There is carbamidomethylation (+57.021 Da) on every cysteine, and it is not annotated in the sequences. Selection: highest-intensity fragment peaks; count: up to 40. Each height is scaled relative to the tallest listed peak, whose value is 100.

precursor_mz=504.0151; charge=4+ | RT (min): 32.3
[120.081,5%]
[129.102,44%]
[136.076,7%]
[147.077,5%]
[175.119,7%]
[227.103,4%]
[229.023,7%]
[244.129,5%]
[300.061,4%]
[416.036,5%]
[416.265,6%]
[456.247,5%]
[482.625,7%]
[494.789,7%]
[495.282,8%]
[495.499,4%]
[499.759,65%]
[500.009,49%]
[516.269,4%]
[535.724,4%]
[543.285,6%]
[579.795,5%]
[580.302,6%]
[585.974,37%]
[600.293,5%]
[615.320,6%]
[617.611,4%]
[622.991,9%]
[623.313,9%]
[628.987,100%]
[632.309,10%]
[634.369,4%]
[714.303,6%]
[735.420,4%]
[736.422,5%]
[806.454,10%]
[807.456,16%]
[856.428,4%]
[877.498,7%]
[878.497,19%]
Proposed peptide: KEQERLAQLERAEQER
ID confidence: 90%
Elemental formula: C82H141N29O30
Precursor error: -4.3 ppm
Explained intensity: 54%
Bond coverage: 6 of 15
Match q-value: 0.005
Organism: Homo sapiens
Observed mass: 2012.031 Da
Order not fixed by the main ion series: E4-L6, Q8-E15
Ion assignments:
- y1, 175.12
- y9^2, 579.80
- y10^2, 615.32
- y13^3, 543.29
- y14^3, 585.97
- y15^3, 628.99
- prec-NH3^4, 499.76
- prec-NH3^4+i, 500.01
- y9^2+i, 580.30

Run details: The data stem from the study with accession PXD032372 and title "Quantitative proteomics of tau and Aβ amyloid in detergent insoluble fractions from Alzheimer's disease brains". Sample from Homo sapiens. Sarkosyl-insoluble pellets from frontal cortex of Alzheimer's disease brains were analysed by quantitative proteomics to measure amyloid-beta and tau peptides and their modifications. All runs are from AD brains; there is no control group. Sample details: material: frontal cortex; clinical group: Alzheimer's disease. Protease: Lys-N. Fragmentation: HCD; instrument: Orbitrap Eclipse.